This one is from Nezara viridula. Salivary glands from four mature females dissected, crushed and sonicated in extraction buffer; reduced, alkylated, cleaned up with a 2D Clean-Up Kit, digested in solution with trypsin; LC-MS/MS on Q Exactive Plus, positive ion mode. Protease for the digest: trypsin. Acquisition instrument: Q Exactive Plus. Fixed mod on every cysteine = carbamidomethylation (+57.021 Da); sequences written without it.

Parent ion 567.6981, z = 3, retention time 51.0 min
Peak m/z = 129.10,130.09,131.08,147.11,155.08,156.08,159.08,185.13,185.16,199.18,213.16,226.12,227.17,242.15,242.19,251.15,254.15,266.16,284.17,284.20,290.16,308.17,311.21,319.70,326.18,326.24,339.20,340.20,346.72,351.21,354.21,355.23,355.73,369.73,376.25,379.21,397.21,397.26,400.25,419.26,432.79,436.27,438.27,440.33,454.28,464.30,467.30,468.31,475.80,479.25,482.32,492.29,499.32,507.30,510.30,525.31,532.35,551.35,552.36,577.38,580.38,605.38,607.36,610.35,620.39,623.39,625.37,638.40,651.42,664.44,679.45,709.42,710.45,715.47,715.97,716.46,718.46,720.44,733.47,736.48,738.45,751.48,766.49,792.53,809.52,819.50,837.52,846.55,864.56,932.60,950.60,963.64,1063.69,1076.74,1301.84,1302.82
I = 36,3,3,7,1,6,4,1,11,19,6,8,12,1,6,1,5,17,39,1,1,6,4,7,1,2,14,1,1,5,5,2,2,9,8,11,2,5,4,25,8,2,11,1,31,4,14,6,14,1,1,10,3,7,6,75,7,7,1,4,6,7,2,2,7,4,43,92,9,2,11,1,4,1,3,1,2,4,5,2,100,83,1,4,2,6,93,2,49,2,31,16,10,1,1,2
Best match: ASLKPGAIVILLAGLHK, 99%
Mods: none | Mass error: +0.7 ppm | Share of listed intensity explained: 88% | Bonds covered: 13 of 16 | Organism: Nezara viridula
Marked peaks: y1-H2O at 129.10, y1-NH3 at 130.09, a2 at 131.08, y1 at 147.11, PG internal at 155.08, b2 at 159.08, AI internal at 185.13, IV-CO internal at 185.16, IL-CO internal at 199.18, IV internal at 213.16, PGA internal at 226.12, IL internal at 227.17, GAI internal at 242.15, LK internal at 242.19, LH internal at 251.15, b3-H2O at 254.15, y2-H2O at 266.16, y2 at 284.17, GLH internal at 308.17, y6^2+ at 319.70, IVI internal at 326.24, PGAI internal at 339.20, KPGA internal at 354.21, LLAG internal at 355.23, b8^2+ at 369.73, y7^2+ at 376.25, AGLH internal at 379.21, y3 at 397.26, b4 at 400.25, b9^2+ at 419.26, y8^2+ at 432.79, y4-H2O at 436.27, PGAIV internal at 438.27, y4 at 454.28, b10^2+ at 475.80, y9^2+ at 482.32, y5 at 525.31, b11^2+ at 532.35, PGAIVI internal at 551.35, b12-NH3^2+ at 580.38, b7-H2O at 607.36, b7 at 625.37, y6 at 638.40, y13^2+ at 651.42, a8 at 710.45, y14^2+ at 715.47, b8-H2O at 720.44, b8 at 738.45, y7 at 751.48, a9 at 809.52, b9-H2O at 819.50, b9 at 837.52, y8 at 864.56, b10-H2O at 932.60, b10 at 950.60, y9 at 963.64, b11 at 1063.69